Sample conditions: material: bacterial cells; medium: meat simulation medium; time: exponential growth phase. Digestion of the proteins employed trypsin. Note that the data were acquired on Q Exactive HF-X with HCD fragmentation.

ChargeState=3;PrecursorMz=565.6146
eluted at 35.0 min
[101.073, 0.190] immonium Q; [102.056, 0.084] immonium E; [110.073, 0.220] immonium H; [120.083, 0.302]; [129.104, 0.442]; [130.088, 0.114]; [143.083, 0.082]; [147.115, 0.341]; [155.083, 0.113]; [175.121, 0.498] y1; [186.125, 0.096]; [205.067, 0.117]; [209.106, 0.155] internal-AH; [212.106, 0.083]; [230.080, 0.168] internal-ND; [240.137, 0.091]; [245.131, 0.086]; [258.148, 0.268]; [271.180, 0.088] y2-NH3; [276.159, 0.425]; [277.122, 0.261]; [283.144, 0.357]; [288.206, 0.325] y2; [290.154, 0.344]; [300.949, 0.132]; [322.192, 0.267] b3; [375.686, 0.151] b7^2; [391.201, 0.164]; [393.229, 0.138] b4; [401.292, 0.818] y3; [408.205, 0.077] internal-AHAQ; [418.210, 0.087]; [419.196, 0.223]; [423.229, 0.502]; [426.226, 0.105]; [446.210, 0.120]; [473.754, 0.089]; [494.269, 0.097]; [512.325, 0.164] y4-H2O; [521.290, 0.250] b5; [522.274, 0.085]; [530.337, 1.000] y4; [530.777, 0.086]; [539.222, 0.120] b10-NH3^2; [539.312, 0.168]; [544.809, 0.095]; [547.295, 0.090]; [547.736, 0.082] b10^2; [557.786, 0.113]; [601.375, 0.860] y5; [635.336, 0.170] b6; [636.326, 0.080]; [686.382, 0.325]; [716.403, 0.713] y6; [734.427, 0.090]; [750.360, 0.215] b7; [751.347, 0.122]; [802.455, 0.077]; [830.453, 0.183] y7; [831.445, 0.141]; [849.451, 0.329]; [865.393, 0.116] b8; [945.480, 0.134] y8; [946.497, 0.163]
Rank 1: IAHAQNDN(+0.98)NDAELLR (confidence 90%); else IAHAQNDNN(+0.98)DAELLR (confidence 5%)
The doubt is over which residue is modified.
Theoretical neutral mass: 1693.8020 Da; Mass error: +11.8 ppm; Matched intensity: 51%; Backbone bonds with an ion: 12 of 14; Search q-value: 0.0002; Residues whose order the peaks leave open: I1-H3